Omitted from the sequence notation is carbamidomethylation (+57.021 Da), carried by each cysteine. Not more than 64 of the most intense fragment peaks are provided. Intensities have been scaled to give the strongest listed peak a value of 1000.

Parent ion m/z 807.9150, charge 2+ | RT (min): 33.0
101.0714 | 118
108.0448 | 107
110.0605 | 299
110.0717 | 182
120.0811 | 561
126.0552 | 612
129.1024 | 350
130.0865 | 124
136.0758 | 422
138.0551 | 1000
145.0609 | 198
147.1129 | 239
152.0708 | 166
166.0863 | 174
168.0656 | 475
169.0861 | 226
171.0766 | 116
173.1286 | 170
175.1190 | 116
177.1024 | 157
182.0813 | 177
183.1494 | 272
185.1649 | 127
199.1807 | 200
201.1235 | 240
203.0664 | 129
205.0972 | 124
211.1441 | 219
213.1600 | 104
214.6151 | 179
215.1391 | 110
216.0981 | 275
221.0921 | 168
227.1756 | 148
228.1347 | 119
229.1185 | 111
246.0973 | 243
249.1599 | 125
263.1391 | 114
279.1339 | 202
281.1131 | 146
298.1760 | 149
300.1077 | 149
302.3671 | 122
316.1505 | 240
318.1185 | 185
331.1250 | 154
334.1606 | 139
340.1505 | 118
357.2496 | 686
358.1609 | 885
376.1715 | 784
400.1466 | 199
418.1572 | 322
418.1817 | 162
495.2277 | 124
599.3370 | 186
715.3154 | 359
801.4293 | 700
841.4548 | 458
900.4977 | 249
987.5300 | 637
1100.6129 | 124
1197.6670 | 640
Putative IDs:
- SGADSPISVGNCLPLK (99%)
Formula: C68H115N19O24S | Theoretical neutral mass: 1613.8083 Da | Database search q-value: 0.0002 | Protein: Large ribosomal subunit protein uL2 (rplB, Q5ZYP0) | Organism: Legionella pneumophila | Specificity: one end was not made by the enzyme | Order not shown by the fragments: S1-G2, G10-L13, P14-L15
Marked peaks:
147.1129  y1
357.2496  y3
801.4293  y7
900.4977  y8
987.5300  y9
1100.6129  y10
1197.6670  y11
599.3370  y11++
145.0609  b2
216.0981  b3
331.1250  b4
418.1572  b5
129.1024  y1-H2O
130.0865  y1-NH3
400.1466  b5-H2O
298.1760  internal-SPI

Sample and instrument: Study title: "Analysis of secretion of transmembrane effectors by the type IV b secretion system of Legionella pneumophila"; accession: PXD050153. The specimen is from Legionella pneumophila. For digestion, trypsin was used. Acquired on Q Exactive with HCD.